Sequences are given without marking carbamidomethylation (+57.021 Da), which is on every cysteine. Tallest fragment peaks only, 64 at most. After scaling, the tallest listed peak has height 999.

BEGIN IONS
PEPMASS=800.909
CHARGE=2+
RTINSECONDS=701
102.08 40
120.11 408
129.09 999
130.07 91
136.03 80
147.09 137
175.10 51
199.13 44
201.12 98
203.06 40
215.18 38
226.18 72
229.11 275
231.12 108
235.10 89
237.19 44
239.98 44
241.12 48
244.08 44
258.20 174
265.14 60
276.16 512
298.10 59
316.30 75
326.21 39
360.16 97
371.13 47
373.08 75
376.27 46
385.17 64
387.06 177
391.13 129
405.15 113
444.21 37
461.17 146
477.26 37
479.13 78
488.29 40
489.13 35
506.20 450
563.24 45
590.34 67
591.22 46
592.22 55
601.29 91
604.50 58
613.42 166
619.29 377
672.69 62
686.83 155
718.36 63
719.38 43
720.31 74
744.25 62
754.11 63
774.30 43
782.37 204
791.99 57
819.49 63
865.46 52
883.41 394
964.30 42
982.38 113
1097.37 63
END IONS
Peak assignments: 120.11: Imm-F; 129.09: y1-18; 136.03: Imm-Y; 147.09: y1; 201.12: a2; 229.11: b2; 258.20: y2-18; 276.16: y2; 360.16: b6^2+; 376.27: b3; 405.15: y3; 488.29: y4-18; 506.20: y4; 601.29: b5-18 or y5-18; 613.42: y10^2+; 619.29: y5 or b5; 686.83: y11^2+; 718.36: b6; 782.37: y6; 791.99: precursor-18^2+; 819.49: b7; 865.46: y7-18; 883.41: y7; 982.38: b8 or y8
Likeliest peptide: IDFKDVTYLTEEK [0.99]
Formula: C73H113N15O25 | Theoretical neutral mass: 1599.8032 Da | Explained intensity: 67% | Cleavages seen: 8 of 12 | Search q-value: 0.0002 | Observed mass: 1599.803 Da | Stretches of unproven order: I1-D2, K4-V6, Y8-L9

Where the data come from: Proteolysis: trypsin. MS/MS acquired on Orbitrap Fusion Lumos. Expect fragment mass errors of up to 0.5 m/z.